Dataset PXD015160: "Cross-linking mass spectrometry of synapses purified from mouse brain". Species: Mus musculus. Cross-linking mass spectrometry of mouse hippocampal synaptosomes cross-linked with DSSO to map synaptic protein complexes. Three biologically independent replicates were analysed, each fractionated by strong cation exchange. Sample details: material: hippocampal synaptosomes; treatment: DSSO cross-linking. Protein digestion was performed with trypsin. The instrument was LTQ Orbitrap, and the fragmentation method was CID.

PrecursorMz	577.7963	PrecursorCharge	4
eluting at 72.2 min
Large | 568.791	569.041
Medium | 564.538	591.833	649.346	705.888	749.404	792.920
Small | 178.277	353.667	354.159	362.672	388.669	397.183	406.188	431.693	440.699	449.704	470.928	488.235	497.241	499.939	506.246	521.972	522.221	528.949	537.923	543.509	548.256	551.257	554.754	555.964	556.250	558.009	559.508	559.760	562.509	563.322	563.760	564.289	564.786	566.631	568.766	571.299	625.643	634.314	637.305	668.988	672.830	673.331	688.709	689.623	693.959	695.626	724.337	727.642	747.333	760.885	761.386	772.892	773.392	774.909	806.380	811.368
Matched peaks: 563.322 = y10++, 591.833 = y11++, 649.346 = y12++, 705.888 = y13++, 470.928 = y13+++, 749.404 = y14++, 499.939 = y14+++, 792.920 = y15++, 528.949 = y15+++, 637.305 = b6+, 724.337 = b7+, 362.672 = b7++, 811.368 = b8+, 406.188 = b8++, 449.704 = b9++, 506.246 = b10++, 563.760 = b11++, 353.667 = b7-H2O++, 354.159 = b7-NH3++, 397.183 = b8-H2O++, 440.699 = b9-H2O++, 497.241 = b10-H2O++, 554.754 = b11-H2O++
Hits:
* SHLGQNSSSLN(deam)GGDVINLRPNK, probability 0.90
Explained intensity: 40% | Source protein: Ras-related protein Rab-23 (Rab23, P35288) | Protein positions: 200-221 | Organism: Mus musculus | Observed mass: 2307.156 Da | Stretches of unproven order: S1-N6, G13-K22